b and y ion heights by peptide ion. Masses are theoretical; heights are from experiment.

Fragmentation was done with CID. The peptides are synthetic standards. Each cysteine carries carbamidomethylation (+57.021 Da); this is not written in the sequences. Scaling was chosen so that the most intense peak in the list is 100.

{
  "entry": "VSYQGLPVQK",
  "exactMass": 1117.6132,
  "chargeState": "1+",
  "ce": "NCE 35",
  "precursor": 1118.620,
  "mz_array": [471.293,641.398,932.520,972.515,648.335,844.456,584.377,1019.552,769.457,478.230,745.388,374.240],
  "intensity_array": [100.0,18.0,14.0,7.0,6.0,5.0,4.0,4.0,3.0,2.0,2.0,1.0],
  "label": ["y4","y6","y8","b9","b6","b8","y5","y9","y7","b4","b7","y3"]
}

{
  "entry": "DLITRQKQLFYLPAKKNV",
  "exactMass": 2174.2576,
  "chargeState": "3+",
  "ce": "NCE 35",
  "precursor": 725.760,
  "mz_array": [656.409,972.575,760.435,932.556,908.528,769.493,855.505,599.351,622.362,1079.625,917.539,492.285,548.827,703.893,360.224,844.480,229.118,983.563,1519.863,342.202,488.319,660.887,1192.709,540.316,559.356,596.858,974.081,1096.647,443.250,1243.716,232.129,328.708,466.782,808.962,867.015,1030.623,385.250,428.256,727.410,1406.779],
  "intensity_array": [100.0,39.0,33.0,30.0,27.0,23.0,18.0,16.0,15.0,15.0,14.0,11.0,11.0,11.0,7.0,7.0,6.0,6.0,6.0,5.0,5.0,5.0,5.0,4.0,4.0,4.0,4.0,4.0,3.0,3.0,2.0,2.0,2.0,2.0,2.0,2.0,1.0,1.0,1.0,1.0],
  "label": ["y6","b16²⁺","b12²⁺","y8","b15²⁺","y7","b7","b5","b10²⁺","y9","y15²⁺","b8²⁺","b9²⁺","b11²⁺","y3","b14²⁺","b2","b8","b12","b3","y4","y11²⁺","y10","y9²⁺","y5","y10²⁺","y16²⁺","b9","b4","b10","y2","y6²⁺","y8²⁺","b13²⁺","y14²⁺","y17²⁺","y7²⁺","b7²⁺","b6","b11"]
}

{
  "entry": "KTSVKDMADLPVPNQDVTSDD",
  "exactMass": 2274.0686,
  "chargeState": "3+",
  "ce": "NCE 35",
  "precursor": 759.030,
  "mz_array": [643.345,990.401,919.969,545.284,970.493,1186.614,812.922,1014.009,870.435,437.151,488.742,536.220,593.810,1071.523,416.250,651.247,1089.561],
  "intensity_array": [100.0,48.0,12.0,11.0,5.0,5.0,4.0,4.0,3.0,2.0,2.0,2.0,2.0,2.0,1.0,1.0,1.0],
  "label": ["b12²⁺","y9","b17²⁺","b10²⁺","b18²⁺","b11","b15²⁺","b19²⁺","b16²⁺","y4","b9²⁺","y5","b11²⁺","b20²⁺","b4","y6","b10"]
}

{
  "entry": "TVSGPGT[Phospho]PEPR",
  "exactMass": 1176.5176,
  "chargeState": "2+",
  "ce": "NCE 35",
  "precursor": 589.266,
  "mz_array": [489.208,977.409,498.267,833.355,272.172,417.181,201.123,890.377,445.692,499.251,906.360,680.265,288.155,442.230,345.177,175.119,368.655,538.742,679.281,736.303,777.318,1003.413],
  "intensity_array": [100.0,29.0,15.0,15.0,13.0,12.0,8.0,8.0,7.0,6.0,6.0,5.0,4.0,4.0,3.0,2.0,2.0,2.0,2.0,2.0,1.0,1.0],
  "label": ["y9²⁺","y9","y4","y7","y2","y7²⁺","b2","y8","y8²⁺","b6","b9","b7","b3","b5","b4","y1","y6²⁺","y10²⁺","y5","y6","b8","b10"]
}

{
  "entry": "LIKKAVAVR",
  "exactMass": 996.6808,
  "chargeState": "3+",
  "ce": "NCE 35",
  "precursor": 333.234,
  "mz_array": [386.264,442.806,345.224,322.216,515.330,643.425,444.293,175.119,227.175,274.187,242.186,327.239,222.650,277.705,483.365,258.169,355.270,362.758,412.292,554.402],
  "intensity_array": [100.0,36.0,30.0,12.0,12.0,12.0,10.0,7.0,7.0,7.0,5.0,5.0,3.0,3.0,3.0,2.0,2.0,2.0,2.0,2.0],
  "label": ["y7²⁺","y8²⁺","y3","y6²⁺","y5","y6","y4","y1","b2","y2","b4²⁺","b6²⁺","y4²⁺","b5²⁺","b4","y5²⁺","b3","b7²⁺","b8²⁺","b5"]
}

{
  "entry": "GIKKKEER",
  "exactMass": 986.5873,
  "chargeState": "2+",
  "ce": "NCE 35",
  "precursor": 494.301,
  "mz_array": [409.248,689.394,304.162,561.299,684.440,175.119,433.204,813.483,427.303,817.489,465.790,555.398,299.208,345.201,281.153,407.245],
  "intensity_array": [100.0,92.0,78.0,78.0,34.0,20.0,20.0,18.0,16.0,15.0,8.0,6.0,5.0,5.0,2.0,1.0],
  "label": ["y6²⁺","y5","y2","y4","b6","y1","y3","b7","b4","y6","y7²⁺","b5","b3","y5²⁺","y4²⁺","b7²⁺"]
}

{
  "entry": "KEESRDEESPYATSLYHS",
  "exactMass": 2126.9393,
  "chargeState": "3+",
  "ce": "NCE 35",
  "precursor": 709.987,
  "mz_array": [943.426,1000.429,675.794,861.894,778.373,545.736,519.256,1038.489,935.908,1090.465,502.220,594.262,761.836,871.387,606.288,692.307,941.436,1003.433,805.352,243.109,373.177,1125.521,563.264,406.172,437.699,745.348,874.390,1383.606,387.187,1011.956,1254.564,315.664,627.786,827.871,1350.581],
  "intensity_array": [100.0,74.0,37.0,34.0,32.0,30.0,29.0,25.0,21.0,19.0,14.0,14.0,14.0,14.0,13.0,13.0,11.0,11.0,10.0,9.0,9.0,8.0,7.0,6.0,5.0,4.0,3.0,3.0,2.0,2.0,2.0,1.0,1.0,1.0,1.0],
  "label": ["b16²⁺","y17²⁺","b11²⁺","b15²⁺","y7","b9²⁺","y4","y9","y16²⁺","b9","b8²⁺","b10²⁺","b13²⁺","y15²⁺","y5","y12²⁺","y8","b8","b14²⁺","y2","b6²⁺","y10","y10²⁺","y3","b7²⁺","b6","b7","y12","b3","b17²⁺","y11","b5²⁺","y11²⁺","y14²⁺","b11"]
}

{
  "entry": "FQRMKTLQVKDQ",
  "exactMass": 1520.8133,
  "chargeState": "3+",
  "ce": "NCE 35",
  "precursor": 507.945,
  "mz_array": [691.371,688.379,453.255,566.818,489.267,617.325,396.713,480.280,346.189,630.866,432.235,730.409,623.850,390.198,545.800,365.708,416.232,831.457,563.276,262.103,276.134,792.419,245.137,517.284,147.076,309.166,687.880,905.503,1033.561,216.621,282.142,1132.630],
  "intensity_array": [100.0,95.0,80.0,75.0,72.5,61.2,46.2,41.3,37.5,37.5,36.3,35.0,30.0,26.2,22.5,21.3,16.2,16.2,13.7,12.5,12.5,10.0,8.8,8.8,6.2,6.2,6.2,5.0,2.5,1.2,1.2,1.2],
  "label": ["b5","b11²⁺","b7²⁺","b9²⁺","y4","y5","b6²⁺","y8²⁺","b5²⁺","b10²⁺","b3","y6","y10²⁺","y3","y9²⁺","y6²⁺","y7²⁺","y7","b4","y2","b2","b6","y4²⁺","b8²⁺","y1","y5²⁺","y11²⁺","b7","b8","b3²⁺","b4²⁺","b9"]
}

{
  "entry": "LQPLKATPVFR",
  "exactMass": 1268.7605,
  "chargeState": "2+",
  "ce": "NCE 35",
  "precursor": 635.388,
  "mz_array": [514.816,1028.625,690.393,818.488,409.748,619.356,518.309,242.150,339.203,578.846,466.290,651.419,931.572,452.287,752.466],
  "intensity_array": [100.0,28.0,20.0,10.0,8.0,7.0,5.0,4.0,4.0,3.0,2.0,2.0,2.0,1.0,1.0],
  "label": ["y9²⁺","y9","y6","y7","y7²⁺","y5","y4","b2","b3","y10²⁺","y8²⁺","b6","y8","b4","b7"]
}

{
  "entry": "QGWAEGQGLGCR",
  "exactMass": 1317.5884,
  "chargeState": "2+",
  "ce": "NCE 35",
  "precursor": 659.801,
  "mz_array": [747.357,562.277,392.171,876.399,947.436,567.261,372.167,505.255,690.335,474.222,572.246,927.432,443.204,335.150,629.268,757.326,595.772,1133.516,1144.484,814.348,374.182,438.703,984.453],
  "intensity_array": [100.0,64.0,60.0,56.0,41.0,21.0,19.0,13.0,12.0,11.0,10.0,9.0,8.0,7.0,6.0,6.0,5.0,5.0,3.0,2.0,1.0,1.0,1.0],
  "label": ["y7","y5","y3","y8","y9","y10²⁺","b3","y4","y6","y9²⁺","b5","b9","b4","y2","b6","b7","y11²⁺","y10","b11","b8","y7²⁺","y8²⁺","b10"]
}

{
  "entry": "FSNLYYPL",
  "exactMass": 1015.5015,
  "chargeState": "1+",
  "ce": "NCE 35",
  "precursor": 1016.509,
  "mz_array": [788.361,625.298,392.218,885.414,462.235],
  "intensity_array": [100.0,10.0,3.0,3.0,2.0],
  "label": ["b6","b5","y3","b7","b4"]
}

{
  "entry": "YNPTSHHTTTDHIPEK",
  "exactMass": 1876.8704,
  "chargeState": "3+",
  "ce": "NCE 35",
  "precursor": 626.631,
  "mz_array": [800.889,801.868,278.114,373.208,753.342,857.911,696.800,701.839,752.363,866.390,589.794,658.323],
  "intensity_array": [100.0,20.0,11.0,7.0,5.0,3.0,2.0,2.0,2.0,2.0,1.0,1.0],
  "label": ["y14²⁺","b14²⁺","b2","y3","b13²⁺","y15²⁺","b12²⁺","y12²⁺","y13²⁺","b15²⁺","y10²⁺","y11²⁺"]
}

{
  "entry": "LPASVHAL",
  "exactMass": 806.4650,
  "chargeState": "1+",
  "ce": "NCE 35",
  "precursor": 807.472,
  "mz_array": [676.378,605.341,526.298,340.198,597.336,694.388,468.282,439.266],
  "intensity_array": [100.0,49.0,33.0,29.0,11.0,11.0,5.0,3.0],
  "label": ["b7","b6","y5","y3","y6","y7","b5","y4"]
}

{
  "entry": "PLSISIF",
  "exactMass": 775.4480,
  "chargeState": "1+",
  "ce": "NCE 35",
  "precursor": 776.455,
  "mz_array": [611.376,498.292,411.260,298.176,479.286,279.170,566.318],
  "intensity_array": [100.0,42.8,37.1,14.3,8.6,5.7,5.7],
  "label": ["b6","b5","b4","b3","y4","y2","y5"]
}